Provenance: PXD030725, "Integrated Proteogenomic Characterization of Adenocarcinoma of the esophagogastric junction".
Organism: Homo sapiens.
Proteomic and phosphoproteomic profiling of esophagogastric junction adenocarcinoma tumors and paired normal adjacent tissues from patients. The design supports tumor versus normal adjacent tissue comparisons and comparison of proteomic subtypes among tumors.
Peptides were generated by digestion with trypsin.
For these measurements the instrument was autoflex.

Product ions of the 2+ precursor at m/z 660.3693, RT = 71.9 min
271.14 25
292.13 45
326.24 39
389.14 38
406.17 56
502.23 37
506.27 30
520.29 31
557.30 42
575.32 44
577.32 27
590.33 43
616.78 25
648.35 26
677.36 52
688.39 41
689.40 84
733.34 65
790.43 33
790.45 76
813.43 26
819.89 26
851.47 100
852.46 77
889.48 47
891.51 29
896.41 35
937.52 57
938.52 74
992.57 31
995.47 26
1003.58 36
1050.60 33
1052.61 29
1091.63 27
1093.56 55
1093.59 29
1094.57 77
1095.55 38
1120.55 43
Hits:
* LINQYIEWLK (confidence 0.90)
PTMs: none
Molecular formula: C64H98N14O16
Calculated mass: 1318.7285 Da
Mass error: -3.4 ppm
Bond coverage: 4 of 9
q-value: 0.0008
From protein: Arylacetamide deacetylase (AADAC, P22760)
Organism: Homo sapiens
Measured neutral mass: 1318.724 Da
Stretches of unproven order: N3-Q4, E7-K10
Peak assignments: y4 = 575.32 | y5 = 688.39 | y6 = 851.47 | y8 = 1093.56 | y4-H2O = 557.30
Likely also present: AAQLFLC[+57.0215]SLGLK, 2+, precursor 660.86. Ions: b3 = 271.14 | y7 = 790.45 | y8 = 937.52 | y9 = 1050.60